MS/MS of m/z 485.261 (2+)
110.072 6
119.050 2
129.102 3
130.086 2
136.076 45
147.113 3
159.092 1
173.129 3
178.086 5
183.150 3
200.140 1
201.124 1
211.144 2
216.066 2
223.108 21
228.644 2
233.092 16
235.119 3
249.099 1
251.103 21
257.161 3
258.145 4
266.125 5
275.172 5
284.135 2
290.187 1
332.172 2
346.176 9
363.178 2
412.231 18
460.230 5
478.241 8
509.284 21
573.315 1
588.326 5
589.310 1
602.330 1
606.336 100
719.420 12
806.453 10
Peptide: YSLPPHQK
Probability: 99%
Could also be: none in contention
PTMs: none; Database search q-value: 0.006; Protein: Dihydrolipoyllysine-residue acetyltransferase component of pyruvate dehydrogenase complex, mitochondrial (Dlat, Q8BMF4); Precursor neutral mass: 968.507 Da; Peptide ends: one end was not made by the enzyme; Order not shown by the fragments: none
Matched peaks:
mz,ion
606.336,y5
136.076,imm. Y
251.103,b2
223.108,a2
509.284,y4
412.231,y3
233.092,b2-H2O
719.420,y6
806.453,y7
346.176,b3-H2O
110.072,imm. H
266.125,internal HQ
460.230,internal PPHQ
275.172,y2
258.145,y2-NH3
235.119,internal PH
173.129,internal SL-CO
183.150,internal LP-CO
129.102,y1-H2O
257.161,y2-H2O
147.113,y1
332.172,internal PPH
211.144,internal LP
130.086,y1-NH3
363.178,internal PHQ
201.124,internal SL
589.310,y5-NH3

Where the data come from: Origin (species): Mus musculus. Enzyme used for proteolysis: trypsin. Acquisition instrument: Q Exactive HF. The peak lists were processed by MaxQuant, which moves fragments of known charge to their 1+ m/z.